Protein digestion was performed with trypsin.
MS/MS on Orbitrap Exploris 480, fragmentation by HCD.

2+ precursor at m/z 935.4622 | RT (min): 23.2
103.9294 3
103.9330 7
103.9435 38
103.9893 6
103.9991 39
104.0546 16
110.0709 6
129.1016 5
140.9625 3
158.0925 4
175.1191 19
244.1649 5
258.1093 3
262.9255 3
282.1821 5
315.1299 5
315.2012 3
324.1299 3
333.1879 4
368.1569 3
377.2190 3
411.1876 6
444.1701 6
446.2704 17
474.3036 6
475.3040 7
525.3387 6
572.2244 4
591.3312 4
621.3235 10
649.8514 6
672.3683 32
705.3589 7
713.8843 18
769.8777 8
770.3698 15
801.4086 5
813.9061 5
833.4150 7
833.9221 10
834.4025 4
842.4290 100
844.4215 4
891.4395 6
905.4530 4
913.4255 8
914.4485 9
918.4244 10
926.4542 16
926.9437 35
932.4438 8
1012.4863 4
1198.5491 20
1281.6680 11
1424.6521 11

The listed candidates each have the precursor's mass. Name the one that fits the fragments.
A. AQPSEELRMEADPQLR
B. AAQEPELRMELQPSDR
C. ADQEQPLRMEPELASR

Result: C, ADQEQPLRMEPELASR.

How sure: 99%
What each peak is: 842.43 [y14^2], 926.94 [p-NH3^2], 672.37 [y6], 1198.55 [b10], 175.12 [y1], 713.88 [y12^2], 446.27 [y4], 926.45 [p-H2O^2], 104.05 [immonium M], 1424.65 [b12], 1281.67 [y11-NH3], 833.92 [y14-NH3^2], 914.45 [y8-H2O], 769.88 [y13-NH3^2], 932.44 [y8], 705.36 [y12-NH3^2], 833.42 [y14-H2O^2], 891.44 [y15-NH3^2], 444.17 [b4], 649.85 [y11^2], 315.13 [b3], 801.41 [y7], 158.09 [y1-NH3], 333.19 [y3], 572.22 [b5], 258.11 [int. QE]